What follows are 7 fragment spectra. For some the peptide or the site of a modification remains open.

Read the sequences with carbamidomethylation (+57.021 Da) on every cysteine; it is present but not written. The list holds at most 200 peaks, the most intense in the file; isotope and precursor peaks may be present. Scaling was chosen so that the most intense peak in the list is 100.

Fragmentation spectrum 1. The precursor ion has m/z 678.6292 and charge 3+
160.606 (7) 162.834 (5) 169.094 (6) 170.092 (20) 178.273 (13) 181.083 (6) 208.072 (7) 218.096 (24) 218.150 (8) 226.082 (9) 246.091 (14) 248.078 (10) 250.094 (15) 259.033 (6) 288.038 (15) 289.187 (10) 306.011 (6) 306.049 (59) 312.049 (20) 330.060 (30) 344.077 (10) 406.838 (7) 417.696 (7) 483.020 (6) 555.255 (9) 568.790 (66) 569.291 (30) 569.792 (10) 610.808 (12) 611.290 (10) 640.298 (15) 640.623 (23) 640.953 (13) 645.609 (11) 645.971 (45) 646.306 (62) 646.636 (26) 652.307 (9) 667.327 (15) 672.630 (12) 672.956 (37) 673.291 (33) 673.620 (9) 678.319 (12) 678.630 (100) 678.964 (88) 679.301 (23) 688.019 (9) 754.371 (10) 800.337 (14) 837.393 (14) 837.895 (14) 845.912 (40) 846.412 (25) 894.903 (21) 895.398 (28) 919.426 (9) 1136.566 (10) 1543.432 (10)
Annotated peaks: none made
Candidate sequences: unknown

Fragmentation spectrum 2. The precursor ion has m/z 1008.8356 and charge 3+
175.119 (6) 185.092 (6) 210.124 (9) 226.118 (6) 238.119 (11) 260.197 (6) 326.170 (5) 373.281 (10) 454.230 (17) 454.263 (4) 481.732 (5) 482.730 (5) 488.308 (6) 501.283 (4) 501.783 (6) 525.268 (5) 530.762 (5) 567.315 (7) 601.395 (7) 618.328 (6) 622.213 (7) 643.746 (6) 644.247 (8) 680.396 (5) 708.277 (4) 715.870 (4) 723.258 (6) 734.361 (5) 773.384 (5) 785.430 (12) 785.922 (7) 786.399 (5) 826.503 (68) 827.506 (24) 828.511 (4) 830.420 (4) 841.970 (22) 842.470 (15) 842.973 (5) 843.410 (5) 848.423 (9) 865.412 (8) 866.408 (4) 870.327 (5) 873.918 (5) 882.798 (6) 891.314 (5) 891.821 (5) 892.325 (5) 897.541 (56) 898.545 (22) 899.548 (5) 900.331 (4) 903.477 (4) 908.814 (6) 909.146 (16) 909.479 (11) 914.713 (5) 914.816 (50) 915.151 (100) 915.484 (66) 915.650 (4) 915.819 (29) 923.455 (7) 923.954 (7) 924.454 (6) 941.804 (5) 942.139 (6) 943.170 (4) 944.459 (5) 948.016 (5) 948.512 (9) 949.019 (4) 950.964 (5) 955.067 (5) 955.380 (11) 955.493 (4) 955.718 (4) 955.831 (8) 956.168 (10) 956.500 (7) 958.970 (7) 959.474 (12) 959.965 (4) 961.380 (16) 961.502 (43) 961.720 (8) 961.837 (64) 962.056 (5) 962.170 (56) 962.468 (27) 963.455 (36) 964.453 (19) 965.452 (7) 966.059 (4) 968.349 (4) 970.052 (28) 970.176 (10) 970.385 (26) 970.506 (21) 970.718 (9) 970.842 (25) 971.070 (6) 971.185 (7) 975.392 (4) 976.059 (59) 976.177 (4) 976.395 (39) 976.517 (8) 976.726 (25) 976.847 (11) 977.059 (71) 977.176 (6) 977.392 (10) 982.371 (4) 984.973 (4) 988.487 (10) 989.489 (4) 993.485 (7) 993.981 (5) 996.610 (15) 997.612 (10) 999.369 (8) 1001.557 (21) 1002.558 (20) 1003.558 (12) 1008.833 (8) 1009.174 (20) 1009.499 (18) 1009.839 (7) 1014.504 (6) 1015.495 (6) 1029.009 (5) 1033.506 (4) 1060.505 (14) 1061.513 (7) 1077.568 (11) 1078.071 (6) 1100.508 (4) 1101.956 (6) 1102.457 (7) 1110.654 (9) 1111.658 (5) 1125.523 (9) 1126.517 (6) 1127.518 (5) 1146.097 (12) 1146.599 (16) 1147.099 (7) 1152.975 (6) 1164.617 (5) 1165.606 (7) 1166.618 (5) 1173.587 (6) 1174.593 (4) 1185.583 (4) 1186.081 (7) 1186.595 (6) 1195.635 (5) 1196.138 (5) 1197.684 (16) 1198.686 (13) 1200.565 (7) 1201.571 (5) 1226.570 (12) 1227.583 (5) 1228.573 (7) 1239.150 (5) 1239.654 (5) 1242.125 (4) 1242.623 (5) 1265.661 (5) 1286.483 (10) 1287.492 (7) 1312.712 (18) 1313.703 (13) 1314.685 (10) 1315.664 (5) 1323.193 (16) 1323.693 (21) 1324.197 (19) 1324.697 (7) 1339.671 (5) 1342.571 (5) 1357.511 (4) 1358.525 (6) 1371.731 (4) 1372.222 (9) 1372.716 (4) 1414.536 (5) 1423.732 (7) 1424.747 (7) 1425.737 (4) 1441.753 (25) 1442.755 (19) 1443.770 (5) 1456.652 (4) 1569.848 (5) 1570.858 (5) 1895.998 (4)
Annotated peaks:
- 260.197: y2 +LK
- 373.281: y3 +L
- 488.308: y4 +D
- 601.395: y5 +L
- 826.503: y7 +PQ
- 897.541: y8 +A
- 996.610: y9 +V
- 1110.654: y10 +N
- 1197.684: y11 +S
- 1312.712: y12 +D
- 1441.753: y13 +E
- 1569.848: y14 +K
- 785.430: y14²⁺
- 841.970: y15²⁺ +I
- 948.016: y17²⁺ +PD
- 1077.568: y20²⁺ +SAT
- 1146.097: y21²⁺ +H
- 1195.635: y22²⁺ +V
- 1239.150: y23²⁺ +S
- 1323.193: y25²⁺ +PA
- 1371.731: y26²⁺ +P
- 914.816: y26³⁺
- 1342.571: b13
- 1423.732: y13-H2O
- 1265.661: y24-H2O²⁺
- 1314.685: y25-NH3²⁺
- 185.092: b2-H3PO4
- 1015.495: b20-H3PO4²⁺
- 976.177: prec-H3PO4³⁺
- 1008.833: prec³⁺
- 326.170: PDI internal
- 454.230: PQLD internal
- 454.263: PDIK internal
- 567.315: PQLDL internal
- 680.396: PQLDLL internal
- 785.922: y14²⁺+i
- 827.506: y7+i
- 828.511: y7+2i
- 842.470: y15²⁺+i
- 842.973: y15²⁺+2i
- 898.545: y8+i
- 899.548: y8+2i
- 915.151: y26³⁺+i
- 915.484: y26³⁺+2i
- 915.819: y26³⁺+3i
- 948.512: y17²⁺+i
- 949.019: y17²⁺+2i
- 976.517: prec-H3PO4³⁺+i
- 976.847: prec-H3PO4³⁺+2i
- 977.176: prec-H3PO4³⁺+3i
- 997.612: y9+i
- 1009.174: prec³⁺+i
- 1009.499: prec³⁺+2i
- 1009.839: prec³⁺+3i
- 1078.071: y20²⁺+i
- 1111.658: y10+i
- 1146.599: y21²⁺+i
- 1147.099: y21²⁺+2i
- 1196.138: y22²⁺+i
- 1198.686: y11+i
- 1239.654: y23²⁺+i
- 1313.703: y12+i
- 1323.693: y25²⁺+i
- 1324.197: y25²⁺+2i
- 1324.697: y25²⁺+3i
- 1372.222: y26²⁺+i
- 1372.716: y26²⁺+2i
- 1424.747: y13-H2O+i
- 1425.737: y13-H2O+2i
- 1442.755: y13+i
- 1443.770: y13+2i
- 1570.858: y14+i
Candidate sequences:
1) TT(ph)PPASVHSATPDIKEDSNVAPQLDLLK (prob. 50%)
2) T(ph)TPPASVHSATPDIKEDSNVAPQLDLLK (prob. 45%)
Localization is not certain.

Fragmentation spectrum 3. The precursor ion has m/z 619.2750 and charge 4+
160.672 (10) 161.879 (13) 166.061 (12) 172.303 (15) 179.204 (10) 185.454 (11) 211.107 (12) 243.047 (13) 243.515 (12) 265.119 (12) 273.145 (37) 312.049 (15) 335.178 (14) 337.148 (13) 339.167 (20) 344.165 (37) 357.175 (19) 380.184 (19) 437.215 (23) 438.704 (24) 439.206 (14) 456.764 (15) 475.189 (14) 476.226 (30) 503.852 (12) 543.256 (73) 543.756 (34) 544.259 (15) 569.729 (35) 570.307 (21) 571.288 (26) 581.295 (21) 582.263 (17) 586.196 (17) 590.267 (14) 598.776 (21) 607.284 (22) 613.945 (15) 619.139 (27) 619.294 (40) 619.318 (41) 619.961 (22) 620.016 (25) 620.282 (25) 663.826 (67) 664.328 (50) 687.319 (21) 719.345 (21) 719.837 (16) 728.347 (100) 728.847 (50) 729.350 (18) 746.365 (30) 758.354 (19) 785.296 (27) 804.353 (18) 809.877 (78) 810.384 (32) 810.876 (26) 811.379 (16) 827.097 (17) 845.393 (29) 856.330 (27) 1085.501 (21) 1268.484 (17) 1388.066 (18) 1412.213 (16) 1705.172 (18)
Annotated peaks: none made
Candidate sequences: no peptide assigned

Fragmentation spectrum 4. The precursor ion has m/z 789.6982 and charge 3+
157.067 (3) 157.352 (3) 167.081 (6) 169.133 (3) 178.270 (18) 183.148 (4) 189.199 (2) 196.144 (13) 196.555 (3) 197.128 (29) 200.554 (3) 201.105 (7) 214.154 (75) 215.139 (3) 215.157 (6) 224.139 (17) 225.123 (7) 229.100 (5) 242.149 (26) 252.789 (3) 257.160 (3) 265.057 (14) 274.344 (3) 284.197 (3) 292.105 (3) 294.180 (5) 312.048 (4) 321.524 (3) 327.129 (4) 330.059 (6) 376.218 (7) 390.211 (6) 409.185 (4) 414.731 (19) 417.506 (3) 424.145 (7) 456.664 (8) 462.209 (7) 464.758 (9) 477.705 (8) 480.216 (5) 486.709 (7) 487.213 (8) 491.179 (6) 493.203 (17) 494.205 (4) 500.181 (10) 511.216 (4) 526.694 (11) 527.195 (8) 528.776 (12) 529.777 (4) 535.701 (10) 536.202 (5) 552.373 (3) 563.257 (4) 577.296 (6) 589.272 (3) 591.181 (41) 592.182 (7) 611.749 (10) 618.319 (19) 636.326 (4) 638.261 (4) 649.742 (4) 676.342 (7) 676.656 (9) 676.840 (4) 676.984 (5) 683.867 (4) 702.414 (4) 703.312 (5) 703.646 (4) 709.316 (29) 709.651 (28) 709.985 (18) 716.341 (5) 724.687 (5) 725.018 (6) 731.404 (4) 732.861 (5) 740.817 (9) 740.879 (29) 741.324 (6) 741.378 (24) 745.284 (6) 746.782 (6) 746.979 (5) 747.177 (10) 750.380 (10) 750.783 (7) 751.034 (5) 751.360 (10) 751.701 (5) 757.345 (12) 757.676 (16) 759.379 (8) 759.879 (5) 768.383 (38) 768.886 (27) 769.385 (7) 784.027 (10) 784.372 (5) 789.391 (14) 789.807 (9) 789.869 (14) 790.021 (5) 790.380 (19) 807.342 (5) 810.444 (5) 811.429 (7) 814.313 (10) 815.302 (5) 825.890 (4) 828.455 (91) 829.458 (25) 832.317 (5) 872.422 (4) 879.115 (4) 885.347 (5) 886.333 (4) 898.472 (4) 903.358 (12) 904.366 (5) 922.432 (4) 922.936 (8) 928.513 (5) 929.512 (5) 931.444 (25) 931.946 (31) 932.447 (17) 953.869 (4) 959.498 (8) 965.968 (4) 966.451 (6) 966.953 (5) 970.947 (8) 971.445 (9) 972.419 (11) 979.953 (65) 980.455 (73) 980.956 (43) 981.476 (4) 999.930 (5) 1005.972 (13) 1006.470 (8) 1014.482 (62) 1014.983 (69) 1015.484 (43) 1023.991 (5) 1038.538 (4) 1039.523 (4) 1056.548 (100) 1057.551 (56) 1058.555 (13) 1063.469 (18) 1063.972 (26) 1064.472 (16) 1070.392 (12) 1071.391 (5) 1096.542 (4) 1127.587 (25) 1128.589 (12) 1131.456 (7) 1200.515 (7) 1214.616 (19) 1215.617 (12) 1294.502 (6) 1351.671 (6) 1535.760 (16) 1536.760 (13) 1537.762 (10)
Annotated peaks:
- 376.218: y3 +TQK
- 618.319: y5 +NQ
- 731.404: y6 +I
- 828.455: y7 +P
- 414.731: y7²⁺
- 959.498: y8 +M
- 1056.548: y9 +P
- 528.776: y9²⁺
- 1127.587: y10 +A
- 1214.616: y11 +S
- 1351.671: y12 +H
- 676.342: y12²⁺
- 1535.760: y14 +PS
- 768.383: y14²⁺
- 825.890: y15²⁺ +D
- 931.444: y17²⁺ +PN
- 1063.469: y19²⁺ +PS(ph)
- 709.316: y19³⁺
- 242.149: b2 +QL
- 832.317: b7
- 257.160: y2-H2O
- 810.444: y7-H2O
- 811.429: y7-NH3
- 1038.538: y9-H2O
- 1039.523: y9-NH3
- 759.379: y14-H2O²⁺
- 922.432: y17-H2O²⁺
- 922.936: y17-NH3²⁺
- 1014.482: y19-H3PO4²⁺
- 224.139: b2-H2O
- 225.123: b2-NH3
- 814.313: b7-H2O
- 815.302: b7-NH3
- 611.749: b11-H2O²⁺
- 1294.502: b12-NH3
- 214.154: a2
- 784.027: prec-NH3³⁺
- 201.105: PM-CO internal
- 229.100: PM internal
- 265.057: PS(ph) internal
- 327.129: PND internal
- 409.185: PSHS internal
- 480.216: PSHSA internal
- 511.216: PNDPS internal
- 591.181: PS(ph)PND internal
- 215.157: a2+i
- 592.182: PS(ph)PND internal+i
- 676.840: y12²⁺+i
- 709.651: y19³⁺+i
- 709.985: y19³⁺+2i
- 759.879: y14-H2O²⁺+i
- 768.886: y14²⁺+i
- 769.385: y14²⁺+2i
- 784.372: prec-NH3³⁺+i
- 829.458: y7+i
- 931.946: y17²⁺+i
- 932.447: y17²⁺+2i
- 1014.983: y19-H3PO4²⁺+i
- 1015.484: y19-H3PO4²⁺+2i
- 1057.551: y9+i
- 1058.555: y9+2i
- 1063.972: y19²⁺+i
- 1064.472: y19²⁺+2i
- 1128.589: y10+i
- 1215.617: y11+i
- 1536.760: y14+i
- 1537.762: y14+2i
Candidate sequences:
1) QLPS(ph)PNDPSHSAPMPINQTQK (prob. 99%)

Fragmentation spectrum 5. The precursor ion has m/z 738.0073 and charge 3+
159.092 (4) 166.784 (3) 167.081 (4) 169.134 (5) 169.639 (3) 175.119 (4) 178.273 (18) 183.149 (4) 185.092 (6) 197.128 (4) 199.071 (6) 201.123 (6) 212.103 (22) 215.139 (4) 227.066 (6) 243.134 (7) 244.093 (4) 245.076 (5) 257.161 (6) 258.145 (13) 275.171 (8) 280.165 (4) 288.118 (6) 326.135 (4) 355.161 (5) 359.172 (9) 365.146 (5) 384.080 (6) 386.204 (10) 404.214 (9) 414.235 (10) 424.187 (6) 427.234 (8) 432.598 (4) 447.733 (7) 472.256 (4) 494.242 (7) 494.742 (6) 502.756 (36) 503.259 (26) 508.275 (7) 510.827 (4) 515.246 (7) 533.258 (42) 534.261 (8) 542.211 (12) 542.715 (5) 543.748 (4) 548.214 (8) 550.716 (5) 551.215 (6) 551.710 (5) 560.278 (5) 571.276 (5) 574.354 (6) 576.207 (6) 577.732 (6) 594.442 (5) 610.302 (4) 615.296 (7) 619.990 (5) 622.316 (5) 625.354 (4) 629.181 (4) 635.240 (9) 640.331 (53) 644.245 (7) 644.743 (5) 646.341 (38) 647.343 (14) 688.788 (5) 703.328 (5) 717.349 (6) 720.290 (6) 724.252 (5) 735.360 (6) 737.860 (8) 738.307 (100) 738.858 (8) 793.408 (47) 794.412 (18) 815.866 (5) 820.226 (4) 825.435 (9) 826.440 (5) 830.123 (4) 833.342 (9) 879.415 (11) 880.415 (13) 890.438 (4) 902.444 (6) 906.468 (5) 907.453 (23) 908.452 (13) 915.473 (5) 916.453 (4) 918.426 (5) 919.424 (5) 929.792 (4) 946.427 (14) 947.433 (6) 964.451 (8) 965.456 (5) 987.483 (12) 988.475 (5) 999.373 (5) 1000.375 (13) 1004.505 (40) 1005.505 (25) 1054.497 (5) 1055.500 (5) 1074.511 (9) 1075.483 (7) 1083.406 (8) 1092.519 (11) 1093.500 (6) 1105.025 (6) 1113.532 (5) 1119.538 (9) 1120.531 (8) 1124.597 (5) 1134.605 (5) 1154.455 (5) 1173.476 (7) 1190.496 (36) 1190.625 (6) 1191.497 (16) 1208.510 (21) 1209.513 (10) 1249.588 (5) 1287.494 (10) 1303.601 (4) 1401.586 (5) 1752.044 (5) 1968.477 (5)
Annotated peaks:
- 275.171: y2 +QK
- 404.214: y3 +E
- 533.258: y4 +E
- 646.341: y5 +I
- 793.408: y6 +F
- 907.453: y7 +N
- 1004.505: y8 +P
- 502.756: y8²⁺
- 1119.538: y9 +D
- 560.278: y9²⁺
- 384.080: b3 +ESS(ph)
- 964.451: b8
- 1208.510: b10 +ED
- 257.161: y2-H2O
- 258.145: y2-NH3
- 386.204: y3-H2O
- 515.246: y4-H2O
- 890.438: y7-NH3
- 987.483: y8-NH3
- 494.242: y8-NH3²⁺
- 906.468: y15-NH3²⁺
- 199.071: b2-H2O
- 576.207: b5-H2O
- 833.342: b7-H2O
- 946.427: b8-H2O
- 1075.483: b9-H2O
- 1190.496: b10-H2O
- 1401.586: b12-H2O
- 212.103: PN internal
- 215.139: EL-CO internal
- 227.066: ED-H2O internal
- 243.134: EL internal
- 245.076: ED internal
- 359.172: PNF internal
- 472.256: PNFI internal
- 494.742: y8-NH3²⁺+i
- 503.259: y8²⁺+i
- 534.261: y4+i
- 647.343: y5+i
- 794.412: y6+i
- 908.452: y7+i
- 947.433: b8-H2O+i
- 965.456: b8+i
- 988.475: y8-NH3+i
- 1005.505: y8+i
- 1120.531: y9+i
- 1191.497: b10-H2O+i
- 1209.513: b10+i
Candidate sequences:
1) ESS(ph)PLKELEDPNFIEEQK (prob. 70%)
2) ES(ph)SPLKELEDPNFIEEQK (prob. 25%)
Localization is not certain.

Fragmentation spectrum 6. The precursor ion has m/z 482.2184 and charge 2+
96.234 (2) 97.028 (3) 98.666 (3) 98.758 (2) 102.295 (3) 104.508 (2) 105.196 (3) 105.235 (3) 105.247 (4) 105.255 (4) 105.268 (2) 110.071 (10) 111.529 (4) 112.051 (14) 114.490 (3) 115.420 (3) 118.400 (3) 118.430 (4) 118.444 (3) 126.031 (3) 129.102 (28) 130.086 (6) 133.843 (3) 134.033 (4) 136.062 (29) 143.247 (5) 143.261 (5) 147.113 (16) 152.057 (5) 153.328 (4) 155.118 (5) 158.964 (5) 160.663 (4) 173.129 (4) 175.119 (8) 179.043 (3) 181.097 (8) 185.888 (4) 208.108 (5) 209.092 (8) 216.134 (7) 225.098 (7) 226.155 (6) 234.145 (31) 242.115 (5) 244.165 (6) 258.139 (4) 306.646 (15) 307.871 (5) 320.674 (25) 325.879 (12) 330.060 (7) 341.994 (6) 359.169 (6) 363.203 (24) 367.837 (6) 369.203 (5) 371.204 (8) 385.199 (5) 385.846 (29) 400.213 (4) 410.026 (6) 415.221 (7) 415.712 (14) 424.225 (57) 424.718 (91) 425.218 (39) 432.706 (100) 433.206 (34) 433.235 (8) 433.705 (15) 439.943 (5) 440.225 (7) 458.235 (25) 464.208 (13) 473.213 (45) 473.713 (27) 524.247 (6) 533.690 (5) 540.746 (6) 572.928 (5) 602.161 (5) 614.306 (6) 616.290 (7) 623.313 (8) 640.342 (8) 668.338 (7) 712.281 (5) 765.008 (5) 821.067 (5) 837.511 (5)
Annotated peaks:
- 147.113: y1 +K
- 234.145: y2 +S
- 371.204: y3 +H
- 458.235: y4 +S
- 129.102: y1-H2O
- 130.086: y1-NH3
- 216.134: y2-H2O
- 440.225: y4-H2O
- 640.342: y6-H3PO4
- 320.674: y6-H3PO4²⁺
- 369.203: y7-H3PO4²⁺
- 208.108: b2-H2O
- 209.092: b2-NH3
- 712.281: b6-H2O
- 433.235: prec-H3PO4²⁺
- 473.213: prec-H2O²⁺
- 425.218: LSHS internal
- 110.071: imm. H
- 473.713: prec-H2O²⁺+i
Candidate sequences:
1) QPS(ph)LSHSK (prob. 98%)

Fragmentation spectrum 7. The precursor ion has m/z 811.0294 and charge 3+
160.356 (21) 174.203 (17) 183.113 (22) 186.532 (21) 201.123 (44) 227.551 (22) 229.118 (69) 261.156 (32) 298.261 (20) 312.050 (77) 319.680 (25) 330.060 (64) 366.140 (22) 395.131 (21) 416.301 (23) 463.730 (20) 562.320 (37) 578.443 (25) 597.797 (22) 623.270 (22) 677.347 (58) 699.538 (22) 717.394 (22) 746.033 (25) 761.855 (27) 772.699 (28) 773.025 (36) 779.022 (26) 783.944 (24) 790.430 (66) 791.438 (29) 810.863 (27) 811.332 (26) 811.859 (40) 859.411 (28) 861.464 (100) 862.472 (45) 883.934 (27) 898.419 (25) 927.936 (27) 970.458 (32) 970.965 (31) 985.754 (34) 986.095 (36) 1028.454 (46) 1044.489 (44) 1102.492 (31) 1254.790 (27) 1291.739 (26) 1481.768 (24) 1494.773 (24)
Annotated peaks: none made
Candidate sequences: not identified

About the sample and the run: Species in the dataset: Saccharomyces cerevisiae and Homo sapiens. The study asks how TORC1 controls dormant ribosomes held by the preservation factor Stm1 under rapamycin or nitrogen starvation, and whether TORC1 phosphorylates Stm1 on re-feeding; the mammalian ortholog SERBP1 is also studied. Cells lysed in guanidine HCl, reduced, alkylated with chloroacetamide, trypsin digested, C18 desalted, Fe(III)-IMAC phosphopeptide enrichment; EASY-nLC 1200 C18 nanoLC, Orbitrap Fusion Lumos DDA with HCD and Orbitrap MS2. Instrument used: Orbitrap Fusion Lumos.